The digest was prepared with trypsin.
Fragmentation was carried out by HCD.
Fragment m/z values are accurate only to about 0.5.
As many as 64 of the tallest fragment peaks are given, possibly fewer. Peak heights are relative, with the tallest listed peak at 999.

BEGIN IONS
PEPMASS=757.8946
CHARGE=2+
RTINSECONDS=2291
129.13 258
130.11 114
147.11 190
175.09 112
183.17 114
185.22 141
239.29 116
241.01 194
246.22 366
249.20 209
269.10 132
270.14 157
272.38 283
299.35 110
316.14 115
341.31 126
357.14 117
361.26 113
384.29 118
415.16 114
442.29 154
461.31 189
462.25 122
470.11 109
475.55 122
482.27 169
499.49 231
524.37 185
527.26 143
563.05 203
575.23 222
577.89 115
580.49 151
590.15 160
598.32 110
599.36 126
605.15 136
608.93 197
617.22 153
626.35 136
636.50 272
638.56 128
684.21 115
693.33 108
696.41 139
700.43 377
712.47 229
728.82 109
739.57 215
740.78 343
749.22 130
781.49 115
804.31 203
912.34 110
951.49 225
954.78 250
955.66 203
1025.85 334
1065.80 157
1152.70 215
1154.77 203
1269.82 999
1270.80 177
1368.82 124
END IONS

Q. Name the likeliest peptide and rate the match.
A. DRPLTEQNVTDVK [0.99]

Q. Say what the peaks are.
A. 1269.82 b11 | 700.43 y12^2+ | 246.22 y2 | 272.38 b2 | 954.78 b8 | 712.47 b6 | 1154.77 b10 | 147.11 y1 | 1270.80 b11 isotope | 482.27 b4 | 749.22 precursor-H2O^2+ | 341.31 a3 | 1368.82 b12 | 361.26 y3

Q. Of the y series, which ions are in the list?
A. y1, y2, y3 and y12.

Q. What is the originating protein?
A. Uncharacterized protein (DR_2373, Q9RRW2), residues 78 to 90.

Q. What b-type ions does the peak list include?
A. b2, b4, b6, b8, b10, b11 and b12.